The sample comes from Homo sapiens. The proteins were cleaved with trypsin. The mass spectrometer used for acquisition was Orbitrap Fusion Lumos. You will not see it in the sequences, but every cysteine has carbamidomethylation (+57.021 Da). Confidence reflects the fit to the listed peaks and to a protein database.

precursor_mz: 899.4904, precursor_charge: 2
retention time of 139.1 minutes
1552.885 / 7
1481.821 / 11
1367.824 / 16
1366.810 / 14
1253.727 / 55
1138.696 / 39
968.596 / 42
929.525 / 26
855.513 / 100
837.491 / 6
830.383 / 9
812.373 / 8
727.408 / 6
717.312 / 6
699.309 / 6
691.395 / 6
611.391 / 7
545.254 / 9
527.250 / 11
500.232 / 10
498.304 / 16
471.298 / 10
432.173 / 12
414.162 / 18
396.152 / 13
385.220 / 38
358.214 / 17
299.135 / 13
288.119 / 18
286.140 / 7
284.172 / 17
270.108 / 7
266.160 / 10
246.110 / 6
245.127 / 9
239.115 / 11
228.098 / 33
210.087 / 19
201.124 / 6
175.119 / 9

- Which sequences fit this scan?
  GSTADLDGLLPFLLTHK
Confidence: near certain

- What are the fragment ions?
    284.172 y2
  385.220 y3
  498.304 y4
  611.391 y5
  855.513 y7
  968.596 y8
  1138.696 y10
  1253.727 y11
  1366.810 y12
  1481.821 y13
  1552.885 y14
  246.110 b3
  432.173 b5
  545.254 b6
  717.312 b8
  830.383 b9
  266.160 y2-H2O
  837.491 y7-H2O
  228.098 b3-H2O
  299.135 b4-H2O
  414.162 b5-H2O
  527.250 b6-H2O
  812.373 b9-H2O
  239.115 internal-TH
  245.127 internal-PF
  270.108 internal-TAD-H2O
  286.140 internal-LDG
  288.119 internal-TAD
  358.214 internal-LPF
  471.298 internal-LLPF
  1367.824 y12 isotope